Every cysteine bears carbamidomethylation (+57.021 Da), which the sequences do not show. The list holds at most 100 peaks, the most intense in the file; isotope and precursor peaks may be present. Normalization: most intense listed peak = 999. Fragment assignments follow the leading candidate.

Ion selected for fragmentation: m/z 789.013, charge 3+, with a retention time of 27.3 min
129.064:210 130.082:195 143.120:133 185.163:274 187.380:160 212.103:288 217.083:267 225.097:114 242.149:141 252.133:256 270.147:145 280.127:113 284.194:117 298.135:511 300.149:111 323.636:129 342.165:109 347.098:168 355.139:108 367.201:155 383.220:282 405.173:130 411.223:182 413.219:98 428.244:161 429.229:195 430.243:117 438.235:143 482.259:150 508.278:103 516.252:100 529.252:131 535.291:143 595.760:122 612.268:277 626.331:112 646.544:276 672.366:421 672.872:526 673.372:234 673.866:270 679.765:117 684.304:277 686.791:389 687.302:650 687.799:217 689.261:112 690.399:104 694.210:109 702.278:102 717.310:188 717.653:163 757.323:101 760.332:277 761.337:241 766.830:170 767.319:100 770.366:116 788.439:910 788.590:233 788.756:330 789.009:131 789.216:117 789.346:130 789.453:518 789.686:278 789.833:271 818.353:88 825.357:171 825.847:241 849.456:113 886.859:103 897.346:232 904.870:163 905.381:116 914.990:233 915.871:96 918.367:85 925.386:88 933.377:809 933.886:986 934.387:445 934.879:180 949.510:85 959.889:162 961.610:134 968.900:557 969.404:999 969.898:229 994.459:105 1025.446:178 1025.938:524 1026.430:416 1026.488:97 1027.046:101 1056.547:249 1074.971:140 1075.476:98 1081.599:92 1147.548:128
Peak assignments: [(897.346, "y7"), (686.791, "y11++"), (760.332, "y12++ +F"), (904.870, "y14++ +CE"), (933.377, "y15++ +G"), (968.900, "y16++ +A"), (1025.446, "y17++ +L"), (1074.971, "y18++ +V"), (217.083, "b2 +ES"), (429.229, "b4 +VL"), (717.310, "b7 +AGC"), (959.889, "y16-H2O++"), (298.135, "b3-H2O"), (411.223, "b4-H2O"), (482.259, "b5-H2O"), (789.009, "prec+++"), (242.149, "internal LAG"), (284.194, "internal VLA"), (347.098, "internal GCE"), (789.346, "prec+++ isotope"), (789.686, "prec+++ 2nd isotope"), (933.886, "y15++ isotope"), (934.387, "y15++ 2nd isotope"), (969.404, "y16++ isotope"), (969.898, "y16++ 2nd isotope"), (1075.476, "y18++ isotope")]
First choice: ESVLAGCEFPLHQENSEMCK (confidence 90%)
Calculated mass: 2364.0185 Da | Matched intensity: 36% | Bond coverage: 9 of 19 | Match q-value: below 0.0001 | From protein: Microsomal triglyceride transfer protein large subunit (MTTP, P55157) | Location: 860-879 | Species: Homo sapiens

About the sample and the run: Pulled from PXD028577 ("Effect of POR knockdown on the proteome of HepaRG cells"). Source organism: Homo sapiens. Sample details: strain: HepaRG; material: differentiated HepaRG cells; genotype: vector control. Protease: trypsin. The instrument used was 6550 iFunnel Q-TOF LC/MS.